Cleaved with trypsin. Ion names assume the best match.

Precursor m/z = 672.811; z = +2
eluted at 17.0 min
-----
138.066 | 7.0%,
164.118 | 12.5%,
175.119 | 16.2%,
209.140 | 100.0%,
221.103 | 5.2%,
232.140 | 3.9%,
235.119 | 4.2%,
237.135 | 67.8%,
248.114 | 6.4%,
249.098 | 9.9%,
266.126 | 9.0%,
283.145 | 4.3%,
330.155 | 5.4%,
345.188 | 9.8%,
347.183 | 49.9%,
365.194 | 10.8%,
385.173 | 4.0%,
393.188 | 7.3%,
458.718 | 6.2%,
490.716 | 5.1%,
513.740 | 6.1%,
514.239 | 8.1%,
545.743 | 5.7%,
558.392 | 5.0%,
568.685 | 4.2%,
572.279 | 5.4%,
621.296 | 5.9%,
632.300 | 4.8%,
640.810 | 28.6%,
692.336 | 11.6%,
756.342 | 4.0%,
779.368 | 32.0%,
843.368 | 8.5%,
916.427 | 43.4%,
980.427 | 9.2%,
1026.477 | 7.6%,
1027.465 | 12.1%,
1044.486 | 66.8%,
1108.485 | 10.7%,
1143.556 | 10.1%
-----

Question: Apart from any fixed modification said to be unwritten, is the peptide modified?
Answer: Yes: oxidation on M10.

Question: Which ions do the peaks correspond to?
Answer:
  175.119 y1 +R
  756.342 y6
  843.368 y7 +S
  980.427 y8 +H
  490.716 y8^2+
  1108.485 y9 +Q
  237.135 b2 +HV
  365.194 b3 +Q
  345.188 y3-CH4SO
  621.296 y5-CH4SO
  692.336 y6-CH4SO
  779.368 y7-CH4SO
  916.427 y8-CH4SO
  458.718 y8-CH4SO^2+
  1044.486 y9-CH4SO
  545.743 y9-H2O^2+
  1143.556 y10-CH4SO
  347.183 b3-H2O
  209.140 a2
  640.810 parent-CH4SO^2+
  266.126 internal QH

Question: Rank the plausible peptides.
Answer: HVQHSAFESM(ox)R
Estimated confidence: confident, 99%